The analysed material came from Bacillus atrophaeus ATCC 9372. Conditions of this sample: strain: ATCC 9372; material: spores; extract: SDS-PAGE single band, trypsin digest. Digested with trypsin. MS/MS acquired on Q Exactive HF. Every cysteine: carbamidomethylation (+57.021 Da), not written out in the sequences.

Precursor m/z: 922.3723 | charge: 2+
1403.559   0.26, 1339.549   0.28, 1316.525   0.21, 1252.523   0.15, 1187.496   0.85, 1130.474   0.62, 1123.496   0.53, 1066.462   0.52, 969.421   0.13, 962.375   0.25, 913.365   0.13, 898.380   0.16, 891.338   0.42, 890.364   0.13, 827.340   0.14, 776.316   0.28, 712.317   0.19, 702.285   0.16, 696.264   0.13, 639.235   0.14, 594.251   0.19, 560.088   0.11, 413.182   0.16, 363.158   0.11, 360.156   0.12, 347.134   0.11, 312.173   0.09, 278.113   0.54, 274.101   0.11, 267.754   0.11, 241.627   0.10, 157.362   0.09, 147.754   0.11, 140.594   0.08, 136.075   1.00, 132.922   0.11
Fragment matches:
ion	m/z
y(2) +HR	312.173
y(6)	776.316
y(7) +D	891.338
y(8) +A	962.375
y(10) +PA	1130.474
y(11) +G	1187.496
y(11)(2+)	594.251
y(12) +E	1316.525
y(13) +S	1403.559
y(13)(2+)	702.285
b(3) +GGY	278.113
y(6)-64	712.317
y(7)-64	827.340
y(8)-64	898.380
y(9)-64	969.421
y(10)-64	1066.462
y(11)-64	1123.496
b(6)-18	639.235
b(7)-18	696.264
parent-64(2+)	890.364
parent-18(2+)	913.365
int. SEG	274.101
imm. Y	136.075
Possible sequences:
* GGYYSEGPAADMEM[Oxidation]GHR - possible, 55%
* GGYYSEGPAADM[Oxidation]EMGHR - possible, 40%
The fragments leave the site open.
Protein: FMN dependent NADH:quinone oxidoreductase (azoR, A0ABM5M1B0); Position in protein: 148-164; Observed mass: 1842.730 Da